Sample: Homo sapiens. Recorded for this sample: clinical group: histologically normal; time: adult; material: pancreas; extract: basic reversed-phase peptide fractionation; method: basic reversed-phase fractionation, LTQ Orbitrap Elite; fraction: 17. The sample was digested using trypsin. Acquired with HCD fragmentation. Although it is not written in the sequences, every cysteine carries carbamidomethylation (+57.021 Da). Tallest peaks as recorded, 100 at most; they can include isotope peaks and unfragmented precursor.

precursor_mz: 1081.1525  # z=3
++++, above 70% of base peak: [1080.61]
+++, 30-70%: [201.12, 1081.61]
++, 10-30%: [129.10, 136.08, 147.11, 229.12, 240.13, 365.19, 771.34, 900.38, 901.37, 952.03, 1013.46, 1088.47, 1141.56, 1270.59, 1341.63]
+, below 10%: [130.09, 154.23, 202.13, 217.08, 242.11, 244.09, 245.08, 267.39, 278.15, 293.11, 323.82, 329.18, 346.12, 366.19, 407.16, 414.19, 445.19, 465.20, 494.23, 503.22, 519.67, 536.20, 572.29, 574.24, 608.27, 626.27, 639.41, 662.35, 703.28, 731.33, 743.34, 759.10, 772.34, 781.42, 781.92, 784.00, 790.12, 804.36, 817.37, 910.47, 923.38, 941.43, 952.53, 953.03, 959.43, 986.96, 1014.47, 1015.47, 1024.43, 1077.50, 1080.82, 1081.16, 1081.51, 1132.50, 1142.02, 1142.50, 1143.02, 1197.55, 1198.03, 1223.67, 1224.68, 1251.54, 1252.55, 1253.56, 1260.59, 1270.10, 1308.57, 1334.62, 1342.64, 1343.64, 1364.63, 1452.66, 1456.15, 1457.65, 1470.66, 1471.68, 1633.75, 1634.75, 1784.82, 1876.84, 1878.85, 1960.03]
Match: DLTDEEKQEYLNEYEAEKIEYNESMK via the M+1 peak
Conf.: 0.90
Competing matches: none close
Elemental formula: C139H210N32O55S | Calculated monoisotopic mass: 3239.4340 Da | Protein: SWI/SNF-related matrix-associated actin-dependent regulator of chromatin subfamily E member 1 (SMARCE1, Q969G3) | Protein's organism: Homo sapiens
Fragment ions:
147.11 y1
278.15 y2
365.19 y3
494.23 y4
608.27 y5
771.34 y6
900.38 y7
1013.46 y8
1141.56 y9
1270.59 y10
1341.63 y11
1633.75 y13
817.37 y13²⁺
1876.84 y15
1456.15 y23²⁺
229.12 b2
445.19 b4
574.24 b5
703.28 b6
959.43 b8
1088.47 b9
1251.54 b10
626.27 b10²⁺
1364.63 b11
804.36 b13²⁺
129.10 y1-H2O
130.09 y1-NH3
1452.66 y12-H2O
1132.50 y18-H2O²⁺
1260.59 y20-H2O²⁺
941.43 b8-H2O
201.12 a2
1080.82 precursor³⁺
217.08 int. TD
244.09 int. NE
245.08 int. DE
293.11 int. EY
329.18 int. AEK
346.12 int. TDE
407.16 int. NEY
536.20 int. NEYE
136.08 immonium Y
202.13 a2+i
366.19 y3+i
772.34 y6+i
901.37 y7+i
1014.47 y8+i
1015.47 y8+2i
1081.16 precursor³⁺+i
1252.55 b10+i
1342.64 y11+i
1343.64 y11+2i
1634.75 y13+i